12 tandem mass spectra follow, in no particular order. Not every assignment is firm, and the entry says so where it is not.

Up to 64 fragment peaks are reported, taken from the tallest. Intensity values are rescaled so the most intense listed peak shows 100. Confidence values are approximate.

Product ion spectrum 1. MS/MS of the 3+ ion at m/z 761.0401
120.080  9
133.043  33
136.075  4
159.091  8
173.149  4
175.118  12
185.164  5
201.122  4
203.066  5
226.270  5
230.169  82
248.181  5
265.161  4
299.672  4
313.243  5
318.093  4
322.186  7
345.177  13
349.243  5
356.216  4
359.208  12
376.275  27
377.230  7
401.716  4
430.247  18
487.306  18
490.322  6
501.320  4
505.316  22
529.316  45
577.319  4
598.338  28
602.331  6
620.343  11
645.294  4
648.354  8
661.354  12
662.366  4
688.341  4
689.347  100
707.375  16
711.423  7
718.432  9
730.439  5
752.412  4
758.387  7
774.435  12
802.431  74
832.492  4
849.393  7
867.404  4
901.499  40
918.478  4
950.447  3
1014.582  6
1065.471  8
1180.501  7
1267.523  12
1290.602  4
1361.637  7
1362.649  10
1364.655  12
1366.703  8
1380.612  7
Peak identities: 376.275 [y1] | 505.316 [y2] | 620.343 [y3] | 707.375 [y4] | 867.404 [y5] | 950.447 [y6] | 1065.471 [y7] | 1180.501 [y8] | 1267.523 [y9] | 1380.612 [y10] | 359.208 [b1] | 430.247 [b2] | 529.316 [b3] | 689.347 [b4] | 802.431 [b5] | 901.499 [b6] | 1014.582 [b7] | 487.306 [y2-H2O] | 602.331 [y3-H2O] | 849.393 [y5-H2O] | 501.320 [a3] | 661.354 [a4] | 774.435 [a5] | 201.122 [LS internal] | 203.066 [SD internal] | 318.093 [SDD internal] | 133.043 [imm C(cam)] | 230.169 [cleaved tag]
Candidates, best first:
- (+229.16)-EAVC(+57.02)IVLSDDT(-18.01)C(+57.02)SDEK(+229.16), medium
- (+229.16)-EAVC(+57.02)IVLSDD(-18.01)TC(+57.02)SDEK(+229.16), very low
Protein match: Transitional endoplasmic reticulum ATPase (VCP, P55072) | Organism: Homo sapiens | Neutral mass: 2280.098 Da

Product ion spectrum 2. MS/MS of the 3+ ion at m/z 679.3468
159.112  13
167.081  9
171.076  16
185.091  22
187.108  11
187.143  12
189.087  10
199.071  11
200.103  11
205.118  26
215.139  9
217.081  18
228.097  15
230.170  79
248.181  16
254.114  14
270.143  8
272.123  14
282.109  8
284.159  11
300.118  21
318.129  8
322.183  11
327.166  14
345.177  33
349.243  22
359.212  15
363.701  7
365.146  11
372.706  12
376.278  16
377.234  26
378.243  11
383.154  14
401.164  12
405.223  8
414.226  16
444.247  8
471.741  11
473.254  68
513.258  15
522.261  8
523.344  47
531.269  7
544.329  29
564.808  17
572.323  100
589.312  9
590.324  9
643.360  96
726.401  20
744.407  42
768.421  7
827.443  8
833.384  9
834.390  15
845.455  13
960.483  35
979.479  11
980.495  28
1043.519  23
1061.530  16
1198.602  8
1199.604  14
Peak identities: no assignments
Candidates, best first: not identified
Neutral mass: 2035.019 Da

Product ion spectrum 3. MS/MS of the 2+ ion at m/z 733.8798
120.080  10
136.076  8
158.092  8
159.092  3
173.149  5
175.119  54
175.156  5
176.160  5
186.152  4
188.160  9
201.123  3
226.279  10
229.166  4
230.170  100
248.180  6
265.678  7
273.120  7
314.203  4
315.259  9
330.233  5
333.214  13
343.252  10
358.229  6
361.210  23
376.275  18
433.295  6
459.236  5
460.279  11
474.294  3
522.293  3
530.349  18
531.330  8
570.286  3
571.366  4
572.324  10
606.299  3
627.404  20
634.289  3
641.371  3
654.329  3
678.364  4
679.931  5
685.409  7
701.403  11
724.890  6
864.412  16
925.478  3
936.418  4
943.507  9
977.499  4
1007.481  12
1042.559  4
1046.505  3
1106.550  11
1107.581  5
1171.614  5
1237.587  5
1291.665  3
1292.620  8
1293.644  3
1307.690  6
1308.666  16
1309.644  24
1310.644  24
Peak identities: 175.119 [y1] | 1007.481 [y9] | 1106.550 [y10] | 361.210 [b1] | 460.279 [b2] | 864.412 [b6] | 977.499 [b7] | 158.092 [y1-NH3] | 273.120 [y2-NH3] | 333.214 [a1] | 230.170 [cleaved tag]
Candidates, best first:
- (+229.16)-MVASDMISLDR, high
Mass error: -1.5 ppm | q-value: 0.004 | Protein match: N-acetylgalactosaminyltransferase 7 (GALNT7, Q86SF2) | Organism: Homo sapiens | Neutral mass: 1465.745 Da

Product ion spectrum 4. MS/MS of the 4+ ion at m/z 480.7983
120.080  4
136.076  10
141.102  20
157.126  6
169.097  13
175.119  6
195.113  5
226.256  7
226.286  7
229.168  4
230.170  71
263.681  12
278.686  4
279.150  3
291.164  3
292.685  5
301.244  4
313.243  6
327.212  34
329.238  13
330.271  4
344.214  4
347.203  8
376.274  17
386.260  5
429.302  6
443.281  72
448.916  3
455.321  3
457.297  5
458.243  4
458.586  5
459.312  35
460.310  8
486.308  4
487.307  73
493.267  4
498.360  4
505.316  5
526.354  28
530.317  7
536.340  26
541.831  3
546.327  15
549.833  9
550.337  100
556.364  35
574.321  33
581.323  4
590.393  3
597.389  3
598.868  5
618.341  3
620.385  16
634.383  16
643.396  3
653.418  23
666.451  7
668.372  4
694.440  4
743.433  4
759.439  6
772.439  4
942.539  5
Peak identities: 376.274 [y1] | 459.312 [y2] | 556.364 [y3] | 278.686 [y3²⁺] | 653.418 [y4] | 327.212 [y4²⁺] | 329.238 [b1] | 443.281 [b2] | 574.321 [b3] | 550.337 [b6²⁺] | 598.868 [b7²⁺] | 634.383 [b8²⁺] | 301.244 [a1] | 546.327 [a3] | 141.102 [PA-CO internal] | 169.097 [PA internal] | 195.113 [PP internal] | 429.302 [AK(+229.16) internal] | 455.321 [K(+229.16)P internal] | 526.354 [PAK(+229.16) internal] | 597.389 [AK(+229.16)PA internal] | 694.440 [PAK(+229.16)PA internal] | 230.170 [cleaved tag]
Candidates, best first:
- (+229.16)-VNMPAK(+229.16)PAPPT(-18.01)K(+229.16), fairly high
Mass error: +0.3 ppm | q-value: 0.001 | Protein match: Cytoskeleton-associated protein 5 (CKAP5, Q14008) | Organism: Homo sapiens | Neutral mass: 1919.164 Da

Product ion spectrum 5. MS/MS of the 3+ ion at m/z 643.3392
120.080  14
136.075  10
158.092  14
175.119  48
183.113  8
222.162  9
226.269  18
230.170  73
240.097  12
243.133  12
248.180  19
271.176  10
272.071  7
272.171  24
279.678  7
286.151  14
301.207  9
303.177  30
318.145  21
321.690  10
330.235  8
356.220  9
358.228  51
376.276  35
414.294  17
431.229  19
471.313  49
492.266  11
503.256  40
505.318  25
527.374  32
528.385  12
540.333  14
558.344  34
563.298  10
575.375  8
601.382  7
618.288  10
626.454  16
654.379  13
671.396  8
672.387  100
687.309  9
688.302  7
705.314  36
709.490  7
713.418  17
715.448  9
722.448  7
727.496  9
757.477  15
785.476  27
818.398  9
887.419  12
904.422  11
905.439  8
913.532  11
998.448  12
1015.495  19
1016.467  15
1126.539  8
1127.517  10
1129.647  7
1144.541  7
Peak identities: 175.119 [y1] | 303.177 [y2] | 503.256 [y4] | 618.288 [y5] | 705.314 [y6] | 818.398 [y7] | 887.419 [y8] | 358.228 [b1] | 471.313 [b2] | 558.344 [b3] | 672.387 [b4] | 785.476 [b5] | 913.532 [b6] | 158.092 [y1-NH3] | 286.151 [y2-NH3] | 687.309 [y6-H2O] | 998.448 [y9-NH3] | 540.333 [b3-H2O] | 654.379 [b4-H2O] | 330.235 [a1] | 757.477 [a5] | 183.113 [S(-18.01)I internal] | 230.170 [cleaved tag]
Candidates, best first:
- (+229.16)-QISNLQQS(-18.01)ISDAEQR, fairly high
Mass error: -0.2 ppm | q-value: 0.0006 | Protein match: Keratin, type II cytoskeletal 1 (KRT1, P04264) | Organism: Homo sapiens | Neutral mass: 1926.996 Da

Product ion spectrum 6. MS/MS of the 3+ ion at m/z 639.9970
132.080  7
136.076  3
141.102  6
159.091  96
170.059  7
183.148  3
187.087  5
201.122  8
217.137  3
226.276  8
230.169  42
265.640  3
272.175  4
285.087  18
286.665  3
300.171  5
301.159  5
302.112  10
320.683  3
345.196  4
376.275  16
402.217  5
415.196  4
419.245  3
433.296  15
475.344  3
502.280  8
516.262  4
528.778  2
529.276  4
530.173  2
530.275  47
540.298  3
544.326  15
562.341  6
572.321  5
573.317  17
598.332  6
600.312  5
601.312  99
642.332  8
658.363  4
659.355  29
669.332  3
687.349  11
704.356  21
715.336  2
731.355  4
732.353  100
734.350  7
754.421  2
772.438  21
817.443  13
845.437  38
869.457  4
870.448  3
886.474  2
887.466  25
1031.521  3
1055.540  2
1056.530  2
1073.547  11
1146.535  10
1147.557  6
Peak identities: 376.275 [y1] | 433.296 [y2] | 562.341 [y3] | 659.355 [y4] | 772.438 [y5] | 887.466 [y6] | 1073.547 [y7] | 345.196 [b1] | 402.217 [b2] | 530.275 [b3] | 601.312 [b4] | 732.353 [b5] | 845.437 [b6] | 1031.521 [b7] | 1146.535 [b8] | 544.326 [y3-H2O] | 642.332 [y4-NH3] | 754.421 [y5-H2O] | 869.457 [y6-H2O] | 1055.540 [y7-H2O] | 502.280 [a3] | 573.317 [a4] | 704.356 [a5] | 817.443 [a6] | 272.175 [LW-CO internal] | 300.171 [LW internal] | 302.112 [WD internal] | 415.196 [LWD internal] | 159.091 [imm W] | 230.169 [cleaved tag]
Candidates, best first:
- (+229.16)-DGQAMLWDLN(-17.03)EGK(+229.16), medium
Neutral mass: 1916.969 Da

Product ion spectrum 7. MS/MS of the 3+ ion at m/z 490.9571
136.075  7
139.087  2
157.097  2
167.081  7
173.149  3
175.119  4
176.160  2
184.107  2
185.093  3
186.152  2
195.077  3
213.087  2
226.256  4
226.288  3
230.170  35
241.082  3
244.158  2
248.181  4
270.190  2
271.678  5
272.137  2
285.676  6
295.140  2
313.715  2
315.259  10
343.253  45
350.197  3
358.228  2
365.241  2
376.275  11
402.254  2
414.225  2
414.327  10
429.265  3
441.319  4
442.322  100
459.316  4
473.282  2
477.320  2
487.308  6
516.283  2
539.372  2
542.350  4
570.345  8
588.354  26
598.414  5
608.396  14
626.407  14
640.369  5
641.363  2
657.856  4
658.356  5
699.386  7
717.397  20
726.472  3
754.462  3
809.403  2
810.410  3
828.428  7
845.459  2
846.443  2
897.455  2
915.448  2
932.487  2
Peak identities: 376.275 [y1] | 477.320 [y2] | 588.354 [y3] | 717.397 [y4] | 845.459 [y5] | 932.487 [y6] | 343.253 [b1] | 442.322 [b2] | 539.372 [b3] | 626.407 [b4] | 754.462 [b5] | 459.316 [y2-H2O] | 570.345 [y3-H2O] | 285.676 [y3-H2O²⁺] | 699.386 [y4-H2O] | 350.197 [y4-H2O²⁺] | 828.428 [y5-NH3] | 414.225 [y5-H2O²⁺] | 608.396 [b4-H2O] | 315.259 [a1] | 414.327 [a2] | 598.414 [a4] | 726.472 [a5] | 157.097 [PS-CO internal] | 167.081 [PS-H2O internal] | 185.093 [PS internal] | 195.077 [E(-18.01)T-H2O internal] | 213.087 [E(-18.01)T internal] | 241.082 [EE(-18.01) internal] | 230.170 [cleaved tag]
Candidates, best first:
- (+229.16)-LVPSQEE(-18.01)TK(+229.16), low
- (+229.16)-LVPSQEET(-18.01)K(+229.16), very low
Protein match: Nuclear autoantigenic sperm protein (NASP, P49321) | Organism: Homo sapiens | Neutral mass: 1469.849 Da

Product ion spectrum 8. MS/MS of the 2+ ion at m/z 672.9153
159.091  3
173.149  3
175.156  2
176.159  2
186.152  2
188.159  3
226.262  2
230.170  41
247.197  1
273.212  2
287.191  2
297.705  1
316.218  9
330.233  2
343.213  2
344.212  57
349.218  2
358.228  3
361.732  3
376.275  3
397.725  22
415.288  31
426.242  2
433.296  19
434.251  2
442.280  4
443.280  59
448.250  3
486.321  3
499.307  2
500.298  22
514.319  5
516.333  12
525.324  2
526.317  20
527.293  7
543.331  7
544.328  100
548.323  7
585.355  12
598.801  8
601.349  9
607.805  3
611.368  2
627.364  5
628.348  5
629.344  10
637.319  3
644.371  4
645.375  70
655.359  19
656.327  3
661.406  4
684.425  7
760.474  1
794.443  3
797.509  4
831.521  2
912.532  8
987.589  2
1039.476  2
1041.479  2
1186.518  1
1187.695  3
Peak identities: 376.275 [y1] | 433.296 [y2] | 548.323 [y3] | 661.406 [y4] | 760.474 [y5] | 831.521 [y6] | 287.191 [b1] | 358.228 [b2] | 514.319 [b4] | 585.355 [b5] | 684.425 [b6] | 797.509 [b7] | 912.532 [b8] | 415.288 [y2-H2O] | 330.233 [a2] | 486.321 [a4] | 230.170 [cleaved tag]
Candidates, best first:
- (+229.16)-GAGVAVLN(+0.98)GK(+229.16), fairly high
Mass error: -1.3 ppm | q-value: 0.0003 | Protein match: Influenza virus NS1A-binding protein (IVNS1ABP, Q9Y6Y0) | Organism: Homo sapiens | Neutral mass: 1343.816 Da

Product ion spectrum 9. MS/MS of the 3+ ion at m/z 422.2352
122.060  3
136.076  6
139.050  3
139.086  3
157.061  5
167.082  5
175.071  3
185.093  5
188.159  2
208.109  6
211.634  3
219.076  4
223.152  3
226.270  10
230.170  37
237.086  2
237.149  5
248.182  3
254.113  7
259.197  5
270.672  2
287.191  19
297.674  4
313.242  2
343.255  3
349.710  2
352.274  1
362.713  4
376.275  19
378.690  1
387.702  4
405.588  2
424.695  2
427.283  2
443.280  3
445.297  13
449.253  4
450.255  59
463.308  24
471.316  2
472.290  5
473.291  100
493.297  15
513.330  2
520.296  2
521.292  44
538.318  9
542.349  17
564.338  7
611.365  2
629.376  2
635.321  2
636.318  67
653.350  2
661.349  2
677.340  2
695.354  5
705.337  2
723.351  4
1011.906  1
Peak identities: 376.275 [y1] | 445.297 [y2] | 223.152 [y2²⁺] | 542.349 [y3] | 629.376 [y4] | 287.191 [b1] | 450.255 [b2] | 521.292 [b3] | 636.318 [b4] | 723.351 [b5] | 427.283 [y2-H2O] | 611.365 [y4-H2O] | 705.337 [b5-H2O] | 259.197 [a1] | 493.297 [a3] | 695.354 [a5] | 139.086 [PS(-18.01)-CO internal] | 167.082 [PS(-18.01) internal] | 185.093 [SP internal] | 254.113 [SPS(-18.01) internal] | 136.076 [imm Y] | 230.170 [cleaved tag]
Candidates, best first:
- (+229.16)-GYADSPS(-18.01)K(+229.16), fairly high
Mass error: -2.2 ppm | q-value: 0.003 | Protein match: Adenylyl cyclase-associated protein 1 (CAP1, Q01518) | Organism: Homo sapiens | Neutral mass: 1263.684 Da

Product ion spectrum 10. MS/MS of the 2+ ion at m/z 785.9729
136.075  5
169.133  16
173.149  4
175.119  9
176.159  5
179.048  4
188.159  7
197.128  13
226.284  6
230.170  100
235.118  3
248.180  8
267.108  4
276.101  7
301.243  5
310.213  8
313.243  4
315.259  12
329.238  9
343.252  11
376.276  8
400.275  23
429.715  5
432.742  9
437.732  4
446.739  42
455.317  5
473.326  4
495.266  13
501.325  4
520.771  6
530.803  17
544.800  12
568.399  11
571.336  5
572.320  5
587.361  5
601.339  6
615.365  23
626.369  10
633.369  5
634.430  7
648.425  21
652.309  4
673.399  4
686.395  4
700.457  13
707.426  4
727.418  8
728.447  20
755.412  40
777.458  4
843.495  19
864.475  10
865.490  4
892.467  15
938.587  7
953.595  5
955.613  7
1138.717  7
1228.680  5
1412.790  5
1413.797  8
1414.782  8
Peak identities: 179.048 [y1] | 276.101 [y2] | 843.495 [y5] | 1228.680 [y9] | 343.252 [b1] | 400.275 [b2] | 501.325 [b3] | 615.365 [b4] | 728.447 [b5] | 938.587 [b7] | 648.425 [b8²⁺] | 315.259 [a1] | 473.326 [a3] | 700.457 [a5] | 777.458 [p-NH3²⁺] | 568.399 [PLK(+229.16) internal] | 230.170 [cleaved tag]
Candidates, best first:
- (+229.16)-IGTNLPLK(+229.16)PC(+57.02), high
Mass error: -0.4 ppm | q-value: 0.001 | Protein match: Mitochondrial fission regulator 1-like (MTFR1L, Q9H019) | Organism: Homo sapiens | Neutral mass: 1569.931 Da

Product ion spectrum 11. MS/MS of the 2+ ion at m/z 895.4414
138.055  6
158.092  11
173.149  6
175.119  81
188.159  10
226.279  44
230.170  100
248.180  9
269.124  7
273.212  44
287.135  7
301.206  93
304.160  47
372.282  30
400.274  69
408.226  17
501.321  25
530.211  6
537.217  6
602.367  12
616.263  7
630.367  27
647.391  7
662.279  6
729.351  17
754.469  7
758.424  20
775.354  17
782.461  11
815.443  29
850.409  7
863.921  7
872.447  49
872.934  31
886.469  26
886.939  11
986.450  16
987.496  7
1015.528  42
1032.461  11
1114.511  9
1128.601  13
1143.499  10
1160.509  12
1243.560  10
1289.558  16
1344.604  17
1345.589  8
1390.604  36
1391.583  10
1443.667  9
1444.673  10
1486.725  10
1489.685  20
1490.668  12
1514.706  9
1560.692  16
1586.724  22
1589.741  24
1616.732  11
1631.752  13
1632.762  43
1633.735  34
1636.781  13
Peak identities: 175.119 [y1] | 304.160 [y2] | 662.279 [y5] | 775.354 [y6] | 1032.461 [y9] | 1160.509 [y10] | 1289.558 [y11] | 1390.604 [y12] | 1489.685 [y13] | 301.206 [b1] | 400.274 [b2] | 501.321 [b3] | 630.367 [b4] | 758.424 [b5] | 815.443 [b6] | 886.469 [b7] | 1015.528 [b8] | 1128.601 [b9] | 1486.725 [b12] | 158.092 [y1-NH3] | 287.135 [y2-NH3] | 530.211 [y4-NH3] | 1143.499 [y10-NH3] | 273.212 [a1] | 372.282 [a2] | 602.367 [a4] | 886.939 [p-NH3²⁺] | 230.170 [cleaved tag]
Candidates, best first:
- (+229.16)-AVTEQGAELS(+27.99)NEER, fairly high
Mass error: -0.6 ppm | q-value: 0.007 | Protein match: 14-3-3 protein theta (YWHAQ, P27348) | Organism: Homo sapiens | Neutral mass: 1788.868 Da

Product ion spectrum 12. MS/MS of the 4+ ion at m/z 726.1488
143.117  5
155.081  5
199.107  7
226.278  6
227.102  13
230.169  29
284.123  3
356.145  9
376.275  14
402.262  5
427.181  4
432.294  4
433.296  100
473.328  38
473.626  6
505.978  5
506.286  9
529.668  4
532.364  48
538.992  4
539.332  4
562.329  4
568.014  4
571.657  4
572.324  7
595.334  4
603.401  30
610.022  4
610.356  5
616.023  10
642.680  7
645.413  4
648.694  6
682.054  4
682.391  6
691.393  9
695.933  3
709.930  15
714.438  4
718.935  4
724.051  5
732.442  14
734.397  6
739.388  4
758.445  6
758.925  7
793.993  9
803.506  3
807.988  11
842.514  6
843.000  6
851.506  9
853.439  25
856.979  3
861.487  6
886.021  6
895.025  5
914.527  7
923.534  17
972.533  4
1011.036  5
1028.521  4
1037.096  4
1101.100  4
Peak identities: 376.275 [y1] | 433.296 [y2] | 532.364 [y3] | 603.401 [y4] | 732.442 [y5] | 861.487 [y6] | 758.925 [b6²⁺] | 506.286 [b6³⁺] | 856.979 [b8²⁺] | 571.657 [b8³⁺] | 972.533 [b11²⁺] | 724.051 [b13³⁺] | 714.438 [y5-H2O] | 402.262 [b3-H3PO4²⁺] | 645.413 [b5-H3PO4²⁺] | 709.930 [b6-H3PO4²⁺] | 807.988 [b8-H3PO4²⁺] | 851.506 [b9-H3PO4²⁺] | 895.025 [b10-H3PO4²⁺] | 923.534 [b11-H3PO4²⁺] | 1101.100 [b14-H3PO4²⁺] | 155.081 [GP internal] | 199.107 [EP-CO internal] | 227.102 [EP internal] | 284.123 [GPE internal] | 356.145 [EEP internal] | 427.181 [PEEA internal] | 230.169 [cleaved tag]
Candidates, best first:
- (+229.16)-K(+229.16)FS(+79.97)K(+229.16)EEPVSSGPEEAVGK(+229.16), high
Mass error: -1.6 ppm | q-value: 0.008 | Protein match: Nucleolar protein 56 (NOP56, O00567) | Organism: Homo sapiens | Neutral mass: 2900.566 Da

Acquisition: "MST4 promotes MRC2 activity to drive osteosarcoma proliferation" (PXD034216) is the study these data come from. Organism of origin: Homo sapiens. The digesting enzyme was trypsin. Which instrument and fragmentation? Orbitrap Fusion and HCD.